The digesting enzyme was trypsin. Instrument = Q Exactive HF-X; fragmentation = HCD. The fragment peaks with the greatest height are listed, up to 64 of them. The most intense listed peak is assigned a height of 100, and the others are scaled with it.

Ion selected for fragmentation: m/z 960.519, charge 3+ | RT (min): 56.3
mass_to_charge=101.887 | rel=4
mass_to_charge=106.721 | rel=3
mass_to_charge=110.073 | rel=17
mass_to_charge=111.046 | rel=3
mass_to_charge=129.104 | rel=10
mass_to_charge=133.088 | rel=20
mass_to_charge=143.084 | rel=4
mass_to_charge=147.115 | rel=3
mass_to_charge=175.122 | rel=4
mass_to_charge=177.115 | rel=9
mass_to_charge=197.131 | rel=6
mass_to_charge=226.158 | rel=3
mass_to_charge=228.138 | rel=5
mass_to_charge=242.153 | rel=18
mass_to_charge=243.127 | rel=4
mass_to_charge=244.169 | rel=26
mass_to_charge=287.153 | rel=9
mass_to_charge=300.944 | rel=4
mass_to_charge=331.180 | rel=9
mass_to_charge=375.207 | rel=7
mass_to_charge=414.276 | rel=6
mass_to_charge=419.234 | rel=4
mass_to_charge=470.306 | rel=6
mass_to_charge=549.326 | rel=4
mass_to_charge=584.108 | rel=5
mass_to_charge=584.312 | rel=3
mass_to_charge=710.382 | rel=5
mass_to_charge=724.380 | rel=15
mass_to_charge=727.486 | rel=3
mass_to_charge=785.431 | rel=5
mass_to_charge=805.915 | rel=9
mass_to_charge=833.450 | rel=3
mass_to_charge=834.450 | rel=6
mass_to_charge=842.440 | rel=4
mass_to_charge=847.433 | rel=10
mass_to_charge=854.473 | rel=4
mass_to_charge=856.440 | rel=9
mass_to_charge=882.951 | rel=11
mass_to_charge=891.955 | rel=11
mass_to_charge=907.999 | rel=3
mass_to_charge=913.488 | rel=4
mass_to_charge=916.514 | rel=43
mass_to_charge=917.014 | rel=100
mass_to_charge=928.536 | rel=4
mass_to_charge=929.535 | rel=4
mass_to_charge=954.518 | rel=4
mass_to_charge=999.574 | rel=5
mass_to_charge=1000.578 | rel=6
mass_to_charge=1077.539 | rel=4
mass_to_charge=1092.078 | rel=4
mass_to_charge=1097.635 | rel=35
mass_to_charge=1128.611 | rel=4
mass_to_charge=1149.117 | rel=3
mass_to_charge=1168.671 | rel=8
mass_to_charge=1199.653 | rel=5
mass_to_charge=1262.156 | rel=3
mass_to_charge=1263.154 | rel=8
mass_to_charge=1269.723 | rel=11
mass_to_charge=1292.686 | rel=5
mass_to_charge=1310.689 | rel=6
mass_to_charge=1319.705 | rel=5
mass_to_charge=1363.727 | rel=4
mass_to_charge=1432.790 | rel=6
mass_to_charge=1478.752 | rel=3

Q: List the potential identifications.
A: AAVLNDLHFESLHYTAPGTDLTVGLPK
P(correct): 99%

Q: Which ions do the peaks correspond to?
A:
| m/z | ion |
|---|---|
| 1097.635 | y11 |
| 244.169 | y2 |
| 242.153 | b3 |
| 110.073 | imm(H) |
| 724.380 | b13^2 |
| 882.951 | b16-18^2 |
| 1269.723 | y13 |
| 891.955 | b16^2 |
| 129.104 | y1-18 |
| 847.433 | b15-18^2 |
| 856.440 | b15^2 |
| 805.915 | b14^2 |
| 1263.154 | y23^2 |
| 1168.671 | y12 |
| 414.276 | y4 |
| 834.450 | b8 |
| 1310.689 | b12 |
| 1432.790 | y14 |
| 1000.578 | y10 |
| 228.138 | internal LN |
| 785.431 | y15^2 |
| 1292.686 | b12-18 |
| 1319.705 | y24^2 |
| 549.326 | y11^2 |
| 143.084 | b2 |
| 1092.078 | y20^2 |
| 954.518 | precursor-18^3 |
| 226.158 | y2-18 |
| 727.486 | y7 |
| 833.450 | y16-17^2 |
| 1262.156 | b24^2 |
| 147.115 | y1 |
| 584.312 | b6 |

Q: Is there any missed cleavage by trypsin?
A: None.